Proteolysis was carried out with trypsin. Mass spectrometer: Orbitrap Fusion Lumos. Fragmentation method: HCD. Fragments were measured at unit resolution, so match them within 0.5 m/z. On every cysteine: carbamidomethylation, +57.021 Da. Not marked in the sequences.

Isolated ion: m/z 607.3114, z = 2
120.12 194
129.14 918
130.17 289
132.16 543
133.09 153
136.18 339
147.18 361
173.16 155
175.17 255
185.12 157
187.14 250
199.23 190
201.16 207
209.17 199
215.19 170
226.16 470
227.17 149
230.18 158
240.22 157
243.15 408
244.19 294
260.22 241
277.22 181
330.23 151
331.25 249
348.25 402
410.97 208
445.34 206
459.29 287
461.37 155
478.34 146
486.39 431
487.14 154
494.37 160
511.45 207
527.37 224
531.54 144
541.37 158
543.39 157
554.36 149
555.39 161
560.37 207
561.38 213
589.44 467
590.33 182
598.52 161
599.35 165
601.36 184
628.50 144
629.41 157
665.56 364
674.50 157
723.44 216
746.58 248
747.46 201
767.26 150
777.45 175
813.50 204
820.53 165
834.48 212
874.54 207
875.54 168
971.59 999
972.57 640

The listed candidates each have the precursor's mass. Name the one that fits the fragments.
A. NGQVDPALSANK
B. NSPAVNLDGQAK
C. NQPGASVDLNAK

Candidate C, NQPGASVDLNAK. Per candidate, the matched b and y ions number 1 for A, 1 for B and 10 for C.

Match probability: 99%
Ions assigned: y(1) 147.18, y(4) 445.34, y(5) 560.37, y(6)^2 330.23, y(7) 746.58, y(9) 874.54, y(10) 971.59, y(10)^2 486.39, b(2) 243.15, b(6) 555.39, y(1)-H2O 129.14, y(2)-NH3 201.16, y(5)-NH3 543.39, b(2)-NH3 226.16, a(2) 215.19, prec-H2O^2 598.52, y(10) isotope 972.57